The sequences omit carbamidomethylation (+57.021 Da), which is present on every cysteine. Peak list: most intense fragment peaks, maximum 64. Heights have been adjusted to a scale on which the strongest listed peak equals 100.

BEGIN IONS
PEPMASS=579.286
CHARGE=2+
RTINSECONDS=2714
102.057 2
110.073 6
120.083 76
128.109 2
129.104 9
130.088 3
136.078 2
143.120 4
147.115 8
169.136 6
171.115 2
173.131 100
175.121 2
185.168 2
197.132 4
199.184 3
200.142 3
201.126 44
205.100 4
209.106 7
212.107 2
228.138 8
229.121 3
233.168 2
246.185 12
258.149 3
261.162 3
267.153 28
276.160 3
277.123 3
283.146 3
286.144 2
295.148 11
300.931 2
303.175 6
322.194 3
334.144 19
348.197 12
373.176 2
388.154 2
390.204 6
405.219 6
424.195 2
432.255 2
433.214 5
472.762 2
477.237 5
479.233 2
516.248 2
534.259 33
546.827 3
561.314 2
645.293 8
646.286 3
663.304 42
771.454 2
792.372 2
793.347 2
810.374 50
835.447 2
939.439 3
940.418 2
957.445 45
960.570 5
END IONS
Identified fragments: 102.057 (imm(E)); 120.083 (imm(F)); 129.104 (y1-H2O); 130.088 (y1-NH3); 147.115 (y1); 173.131 (a2); 201.126 (b2); 233.168 (LF-CO internal); 258.149 (y2-H2O); 261.162 (LF internal); 267.153 (FF-CO internal); 276.160 (y2); 277.123 (FE internal); 295.148 (FF internal); 334.144 (FEG internal); 348.197 (b3); 373.176 (y3-NH3); 388.154 (EGSN internal); 390.204 (y3); 424.195 (FFE internal); 477.237 (y4); 516.248 (y5-H2O); 534.259 (y5); 645.293 (y6-H2O); 663.304 (y6); 793.347 (y7-NH3); 810.374 (y7); 939.439 (y8-H2O); 940.418 (y8-NH3); 957.445 (y8)
Candidates, best first:
* SLFFEGSNEK (prob. 0.99)
Modified residues: none
Chemical formula: C52H76N12O18
Intensity explained: 81%
Protein's organism: Brochothrix thermosphacta
Neutral mass: 1156.557 Da
Order taken from the database: S1-L2

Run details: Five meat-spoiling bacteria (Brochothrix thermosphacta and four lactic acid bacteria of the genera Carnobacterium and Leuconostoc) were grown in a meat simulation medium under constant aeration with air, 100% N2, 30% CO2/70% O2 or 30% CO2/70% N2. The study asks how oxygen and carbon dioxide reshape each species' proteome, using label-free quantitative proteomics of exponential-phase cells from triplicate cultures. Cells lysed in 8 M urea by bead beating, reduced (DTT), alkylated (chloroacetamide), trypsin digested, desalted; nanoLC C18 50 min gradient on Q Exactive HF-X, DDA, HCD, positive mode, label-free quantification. Sample details: material: bacterial cells; medium: meat simulation medium; time: exponential growth phase. Digestion enzyme: trypsin. The fragmentation method was HCD, and the measurements were made on Q Exactive HF-X.